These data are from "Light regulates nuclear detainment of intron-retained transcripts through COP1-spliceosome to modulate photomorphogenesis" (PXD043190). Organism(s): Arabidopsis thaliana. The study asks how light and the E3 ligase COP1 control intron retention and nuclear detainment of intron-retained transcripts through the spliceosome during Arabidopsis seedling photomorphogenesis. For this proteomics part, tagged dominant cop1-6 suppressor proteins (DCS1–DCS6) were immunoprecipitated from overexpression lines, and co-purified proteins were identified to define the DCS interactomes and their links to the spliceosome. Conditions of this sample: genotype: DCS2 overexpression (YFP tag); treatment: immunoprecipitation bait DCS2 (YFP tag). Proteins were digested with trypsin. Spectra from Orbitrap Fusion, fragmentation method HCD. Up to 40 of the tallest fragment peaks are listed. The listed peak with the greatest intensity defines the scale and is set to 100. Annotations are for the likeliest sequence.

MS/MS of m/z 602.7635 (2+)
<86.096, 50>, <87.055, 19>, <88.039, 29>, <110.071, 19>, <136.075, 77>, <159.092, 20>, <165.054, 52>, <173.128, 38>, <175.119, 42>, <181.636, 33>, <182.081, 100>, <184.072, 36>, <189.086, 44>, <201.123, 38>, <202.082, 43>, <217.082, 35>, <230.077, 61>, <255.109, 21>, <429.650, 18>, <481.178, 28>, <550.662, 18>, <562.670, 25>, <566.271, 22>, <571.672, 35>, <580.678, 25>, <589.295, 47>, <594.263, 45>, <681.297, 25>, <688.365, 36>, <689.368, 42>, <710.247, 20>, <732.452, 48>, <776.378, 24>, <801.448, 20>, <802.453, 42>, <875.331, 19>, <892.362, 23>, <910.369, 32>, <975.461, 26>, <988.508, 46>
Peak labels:
m/z 86.096: L/I immonium
m/z 87.055: a1
m/z 88.039: D immonium
m/z 110.071: H immonium
m/z 136.075: Y immonium
m/z 182.081: y1
m/z 202.082: a2
m/z 230.077: b2
m/z 594.263: p-NH3++
m/z 710.247: b7
m/z 892.362: b9-H2O
m/z 910.369: b9
m/z 975.461: y9
ID: NDGGNDHISLY
Probability correct: 75%
Competing matches: other (prob. 25%)
Neutral mass: 1203.512 Da